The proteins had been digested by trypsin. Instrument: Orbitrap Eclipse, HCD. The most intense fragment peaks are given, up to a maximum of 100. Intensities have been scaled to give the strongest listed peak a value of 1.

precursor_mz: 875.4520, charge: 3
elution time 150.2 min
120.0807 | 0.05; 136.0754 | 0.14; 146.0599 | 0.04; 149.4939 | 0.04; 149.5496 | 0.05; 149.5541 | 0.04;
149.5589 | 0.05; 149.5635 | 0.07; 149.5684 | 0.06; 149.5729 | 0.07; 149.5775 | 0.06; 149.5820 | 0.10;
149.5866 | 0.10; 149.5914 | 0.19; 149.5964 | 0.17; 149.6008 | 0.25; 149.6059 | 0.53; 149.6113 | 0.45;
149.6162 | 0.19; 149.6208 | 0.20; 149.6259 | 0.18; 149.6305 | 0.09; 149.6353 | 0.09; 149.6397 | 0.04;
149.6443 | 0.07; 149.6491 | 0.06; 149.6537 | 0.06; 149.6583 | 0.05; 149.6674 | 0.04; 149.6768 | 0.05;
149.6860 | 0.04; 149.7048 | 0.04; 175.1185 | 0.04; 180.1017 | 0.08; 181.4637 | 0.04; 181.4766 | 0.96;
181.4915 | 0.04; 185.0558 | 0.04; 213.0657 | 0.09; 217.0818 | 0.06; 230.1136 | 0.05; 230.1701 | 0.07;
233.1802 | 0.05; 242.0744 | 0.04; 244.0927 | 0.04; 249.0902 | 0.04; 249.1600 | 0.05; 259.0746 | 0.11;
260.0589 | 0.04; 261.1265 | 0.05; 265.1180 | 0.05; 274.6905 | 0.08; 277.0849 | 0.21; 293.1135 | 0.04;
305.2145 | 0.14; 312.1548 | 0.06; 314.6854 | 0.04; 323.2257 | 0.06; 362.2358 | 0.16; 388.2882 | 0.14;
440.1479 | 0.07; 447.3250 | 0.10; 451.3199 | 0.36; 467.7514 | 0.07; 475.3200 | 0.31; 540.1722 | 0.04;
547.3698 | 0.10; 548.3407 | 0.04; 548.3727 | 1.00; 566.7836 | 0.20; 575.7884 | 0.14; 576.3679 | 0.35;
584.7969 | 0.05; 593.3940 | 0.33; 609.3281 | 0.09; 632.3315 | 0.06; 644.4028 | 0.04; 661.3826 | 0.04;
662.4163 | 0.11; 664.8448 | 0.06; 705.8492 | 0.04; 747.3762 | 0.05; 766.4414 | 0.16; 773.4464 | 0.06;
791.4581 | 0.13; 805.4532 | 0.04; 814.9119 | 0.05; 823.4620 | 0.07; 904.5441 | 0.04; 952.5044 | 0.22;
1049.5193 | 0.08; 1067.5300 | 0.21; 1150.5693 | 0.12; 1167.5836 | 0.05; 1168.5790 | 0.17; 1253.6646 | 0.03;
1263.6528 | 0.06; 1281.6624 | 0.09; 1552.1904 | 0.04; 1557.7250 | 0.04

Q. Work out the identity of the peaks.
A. 451.32 y1 +K[+304.2071]; 548.37 y2 +P; 274.69 y2++; 662.42 y3 +N; 791.46 y4 +E; 904.54 y5 +L; 362.24 b1 +[+304.2071]-G; 475.32 b2 +I; 576.37 b3 +T; 766.44 b4 +W[+3.9949]; 823.46 b5 +G; 952.50 b6 +E; 1067.53 b7 +D; 1168.58 b8 +T; 1281.66 b9 +L; 644.40 y3-H2O; 773.45 y4-H2O; 805.45 b5-H2O; 1049.52 b7-H2O; 1150.57 b8-H2O; 1263.65 b9-H2O; 447.33 a2; 1253.66 a9; 440.15 int. M[+15.9949]EY; 136.08 imm(Y); 305.21 cleaved tag

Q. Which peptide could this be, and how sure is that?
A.
- [+304.2071]-GITW[+3.9949]GEDTLM[+15.9949]EYLENPK[+304.2071] (prob. 0.90)